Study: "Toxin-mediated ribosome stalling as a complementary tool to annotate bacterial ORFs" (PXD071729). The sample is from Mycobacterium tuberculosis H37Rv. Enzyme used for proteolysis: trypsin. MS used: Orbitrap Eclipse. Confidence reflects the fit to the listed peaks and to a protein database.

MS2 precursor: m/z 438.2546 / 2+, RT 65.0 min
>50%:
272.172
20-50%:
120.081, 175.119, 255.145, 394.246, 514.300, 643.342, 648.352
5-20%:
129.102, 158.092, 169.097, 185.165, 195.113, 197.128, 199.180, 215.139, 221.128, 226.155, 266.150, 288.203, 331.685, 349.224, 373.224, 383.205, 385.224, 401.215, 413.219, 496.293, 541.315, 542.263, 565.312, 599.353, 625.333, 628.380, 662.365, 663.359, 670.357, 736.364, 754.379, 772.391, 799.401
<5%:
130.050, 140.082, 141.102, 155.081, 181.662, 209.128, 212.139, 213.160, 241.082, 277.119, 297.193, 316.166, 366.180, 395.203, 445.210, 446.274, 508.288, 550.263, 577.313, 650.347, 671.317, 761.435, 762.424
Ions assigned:
175.119 y1
185.165 a2
663.359 y5
599.353 y5-CH4SO
288.203 y2
385.224 y3-H2O
158.092 y1-NH3
550.263 y4
762.424 y6
213.160 b2
Ranked matches: {"LVIM[Oxidation]DLR": "probable, 90%"}
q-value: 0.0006; Protein: Probable iron-sulfur-binding reductase (Rv0338c, O33268); Species: Mycobacterium tuberculosis; Residues the ladder does not order: M4-D5
Looks chimeric with: KPPAFEELEPR (3+, m/z 438.23): b2 226.155, y2 272.172, b4 394.246, y3 401.215, y4 514.300, b5 541.315, y5 643.342, b6 670.357, b7 799.401